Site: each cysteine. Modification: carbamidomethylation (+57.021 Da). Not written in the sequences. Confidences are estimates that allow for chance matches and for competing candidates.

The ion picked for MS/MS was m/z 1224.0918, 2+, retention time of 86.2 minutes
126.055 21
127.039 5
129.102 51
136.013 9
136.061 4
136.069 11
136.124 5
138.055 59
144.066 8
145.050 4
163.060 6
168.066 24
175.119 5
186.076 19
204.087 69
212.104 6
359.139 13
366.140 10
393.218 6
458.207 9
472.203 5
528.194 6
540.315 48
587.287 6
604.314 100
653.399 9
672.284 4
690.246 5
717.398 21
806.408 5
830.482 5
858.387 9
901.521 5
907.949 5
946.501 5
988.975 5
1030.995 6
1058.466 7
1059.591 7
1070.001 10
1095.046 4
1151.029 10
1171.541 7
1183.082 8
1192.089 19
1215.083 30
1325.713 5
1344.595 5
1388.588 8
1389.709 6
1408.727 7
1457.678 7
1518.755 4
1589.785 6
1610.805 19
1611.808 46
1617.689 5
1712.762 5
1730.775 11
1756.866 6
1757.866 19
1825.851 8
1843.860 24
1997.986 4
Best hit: EEKPSATDAEGSADSAAIIPNM[Oxidation]VK (prob. 99%)
Modified residues: oxidation on M22 | Error: +6.4 ppm | Matched intensity: 51% | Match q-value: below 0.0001 | Organism: Bombyx mori
Matched peaks:
m/z 129.102: y1-H2O
m/z 359.139: PNM[Oxidation] internal
m/z 393.218: y3
m/z 458.207: PNM[Oxidation]V internal
m/z 472.203: PSATD internal
m/z 540.315: y5-CH4SO
m/z 587.287: y5-NH3
m/z 604.314: y5
m/z 653.399: y6-CH4SO
m/z 717.398: y6
m/z 830.482: y7
m/z 858.387: b8
m/z 901.521: y8
m/z 1030.995: y21++
m/z 1058.466: b10
m/z 1059.591: y10
m/z 1095.046: y22++
m/z 1151.029: b23++
m/z 1192.089: prec-CH4SO++
m/z 1215.083: prec-H2O++
m/z 1325.713: y14-CH4SO
m/z 1388.588: b14
m/z 1389.709: y14
m/z 1518.755: y15
m/z 1589.785: y16
m/z 1617.689: b17
m/z 1712.762: b18-H2O
m/z 1730.775: b18
m/z 1825.851: b19-H2O
m/z 1843.860: b19

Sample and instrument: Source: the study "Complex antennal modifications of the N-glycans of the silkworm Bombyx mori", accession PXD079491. Sampled organism(s): Bombyx mori. Experimental condition: extract: HILIC glycopeptide enrichment, trypsin in-solution digest. Protein cleavage by trypsin. For these measurements the instrument was Q Exactive HF and fragmentation was done by HCD.